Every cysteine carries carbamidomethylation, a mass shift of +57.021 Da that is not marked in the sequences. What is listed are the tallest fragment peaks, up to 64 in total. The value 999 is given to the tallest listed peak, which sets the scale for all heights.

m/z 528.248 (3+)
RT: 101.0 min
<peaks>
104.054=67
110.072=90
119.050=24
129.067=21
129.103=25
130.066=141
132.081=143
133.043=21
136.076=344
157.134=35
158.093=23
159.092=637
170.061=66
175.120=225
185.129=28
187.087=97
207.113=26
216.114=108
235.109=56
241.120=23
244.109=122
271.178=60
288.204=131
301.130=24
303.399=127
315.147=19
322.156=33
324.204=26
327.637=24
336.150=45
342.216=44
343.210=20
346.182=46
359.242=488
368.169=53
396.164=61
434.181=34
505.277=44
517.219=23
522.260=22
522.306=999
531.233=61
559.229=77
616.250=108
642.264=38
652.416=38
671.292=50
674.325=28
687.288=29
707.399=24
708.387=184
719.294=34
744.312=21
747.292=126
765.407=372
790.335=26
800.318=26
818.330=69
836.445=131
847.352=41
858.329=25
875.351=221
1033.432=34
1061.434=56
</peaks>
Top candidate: GSNHYGMAGWYAIR, confident
Modified residues: none | Molecular formula: C71H99N21O19S | Calculated monoisotopic mass: 1581.7147 Da | Bonds covered: 10 of 13 | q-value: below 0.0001 | Precursor neutral mass: 1581.722 Da
Interpreted peaks:
104.054  Imm-M
110.072  Imm-H
129.067  internal AG
136.076  Imm-Y
157.134  internal AI-CO
158.093  y_1-NH3
159.092  Imm-W
175.120  y_1
185.129  internal AI
207.113  internal YA-CO
216.114  internal GW-CO
235.109  internal YA
244.109  internal GW
271.178  y_2-NH3
288.204  y_2
301.130  internal HY
315.147  internal AGW
342.216  y_3-NH3
346.182  y_5-NH3++
359.242  y_3
368.169  a_4
396.164  b_4
505.277  y_4-NH3
522.306  y_4
531.233  a_5
559.229  b_5
616.250  b_6
708.387  y_5
719.294  a_7
747.292  b_7
765.407  y_6
790.335  a_8
800.318  b_8-H2O
818.330  b_8
836.445  y_7
847.352  a_9
858.329  b_9-NH3
875.351  b_9
1033.432  a_10
1061.434  b_10

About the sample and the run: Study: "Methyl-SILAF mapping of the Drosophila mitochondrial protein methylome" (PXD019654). Species of origin: Drosophila melanogaster. The enzyme used for digestion was trypsin. Which fragmentation method? HCD.